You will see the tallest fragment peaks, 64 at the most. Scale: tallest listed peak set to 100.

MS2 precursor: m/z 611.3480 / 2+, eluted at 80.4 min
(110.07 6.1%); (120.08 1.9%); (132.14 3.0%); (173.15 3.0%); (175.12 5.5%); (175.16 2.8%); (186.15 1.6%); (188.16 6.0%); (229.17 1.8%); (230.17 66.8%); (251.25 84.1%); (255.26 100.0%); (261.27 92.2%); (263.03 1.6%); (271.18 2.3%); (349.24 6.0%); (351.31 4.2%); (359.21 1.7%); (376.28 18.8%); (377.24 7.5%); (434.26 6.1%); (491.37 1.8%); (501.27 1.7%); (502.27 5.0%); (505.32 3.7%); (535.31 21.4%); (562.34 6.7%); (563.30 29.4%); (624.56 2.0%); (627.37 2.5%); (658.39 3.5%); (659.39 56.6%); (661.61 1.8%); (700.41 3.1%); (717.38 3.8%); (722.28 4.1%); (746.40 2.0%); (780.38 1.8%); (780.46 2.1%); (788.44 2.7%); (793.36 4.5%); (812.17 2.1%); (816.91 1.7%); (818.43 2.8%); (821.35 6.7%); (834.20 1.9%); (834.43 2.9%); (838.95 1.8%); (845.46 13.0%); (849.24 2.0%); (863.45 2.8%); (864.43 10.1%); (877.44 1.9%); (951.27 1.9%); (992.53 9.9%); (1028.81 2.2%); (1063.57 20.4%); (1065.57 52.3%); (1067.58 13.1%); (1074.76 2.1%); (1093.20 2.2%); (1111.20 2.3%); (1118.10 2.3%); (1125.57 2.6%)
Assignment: [TMT6plex]-FGEPGEK[TMT6plex] - 0.99
Elemental formula: C50[13C]8H90N10[15N]2O16
Calculated mass: 1220.6807 Da
Intensity explained: 33%
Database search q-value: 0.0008
Protein's organism: Mytilus galloprovincialis
Assigned peaks: 120.08 immonium F; 230.17 cleaved tag; 349.24 a1; 376.28 y1; 377.24 b1; 434.26 b2; 505.32 y2; 535.31 a3; 562.34 y3; 563.30 b3; 659.39 y4; 717.38 b5; 788.44 y5; 845.46 y6

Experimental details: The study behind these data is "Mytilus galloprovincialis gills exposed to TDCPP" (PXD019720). Taxon: Mytilus galloprovincialis. Sample conditions: run type: fraction series; material: gills; mixed conditions: control, solvent control (acetone) and TDCPP 10 µg/L at 7 and 28 days; extract: high pH reversed-phase peptide fraction; fraction: fraction 4. Digestion of the proteins employed trypsin. Instrument used: LTQ Orbitrap Elite.